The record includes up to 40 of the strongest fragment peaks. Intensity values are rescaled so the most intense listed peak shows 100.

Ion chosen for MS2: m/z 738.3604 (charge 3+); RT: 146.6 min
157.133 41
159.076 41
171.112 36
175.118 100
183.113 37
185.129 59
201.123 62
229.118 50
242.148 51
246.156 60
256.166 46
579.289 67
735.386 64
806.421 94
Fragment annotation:
- 175.118: y1
- 246.156: y2
- 579.289: y5
- 735.386: y7
- 806.421: y8
- 256.166: b4++
- 159.076: SA internal
- 171.112: VA internal
- 242.148: LQ internal
Possible sequences:
1) LRLQFDMSAETDAGVAFDAR | 90%
PTMs: none; Molecular formula: C95H149N27O32S; Theoretical neutral mass: 2212.0583 Da; Precursor mass error: +0.5 ppm; Explained intensity: 69%; Bond coverage: 6 of 19; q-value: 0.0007; Source protein: Outer membrane porin (SPO3430, Q5LMY2); Protein positions: 61-80; Residues whose order the peaks leave open: L1-Q4, F5-D12, G14-V15, A16-D18

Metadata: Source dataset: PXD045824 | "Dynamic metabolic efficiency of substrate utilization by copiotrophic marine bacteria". Species listed for the study: Alteromonas macleodii and Ruegeria pomeroyi DSS-3. Recorded for this sample: strain: DSS-3; material: cells; medium: acetate. Proteins were proteolysed with trypsin. Source instrument: Orbitrap Fusion.